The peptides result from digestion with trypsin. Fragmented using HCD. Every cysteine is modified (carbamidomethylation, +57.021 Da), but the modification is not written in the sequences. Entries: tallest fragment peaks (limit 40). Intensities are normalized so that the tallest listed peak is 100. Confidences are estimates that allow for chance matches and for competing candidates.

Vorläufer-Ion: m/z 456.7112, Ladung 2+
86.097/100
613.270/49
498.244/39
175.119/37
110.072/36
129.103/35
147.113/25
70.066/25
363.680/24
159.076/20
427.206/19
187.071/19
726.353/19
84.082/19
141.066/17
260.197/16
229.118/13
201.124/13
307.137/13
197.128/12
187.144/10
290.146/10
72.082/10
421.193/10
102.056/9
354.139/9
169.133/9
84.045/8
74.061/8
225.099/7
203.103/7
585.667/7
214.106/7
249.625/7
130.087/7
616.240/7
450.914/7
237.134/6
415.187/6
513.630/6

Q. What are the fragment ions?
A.
immonium L/I: 86.097
immonium H: 110.072
a2: 159.076
y1: 175.119
b2: 187.071
DL-CO internal: 201.124
DL internal: 229.118
y4^2+: 249.625
y2: 290.146
y5^2+: 307.137
y6^2+: 363.680
b4: 415.187
y7^2+: 421.193
y3: 427.206
y4: 498.244
y5: 613.270
y6: 726.353

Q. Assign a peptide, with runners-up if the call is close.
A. ADLDAHDR
Confidence: 99%

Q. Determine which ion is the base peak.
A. m/z 86.097 is immonium L/I: the immonium ion of leucine or isoleucine.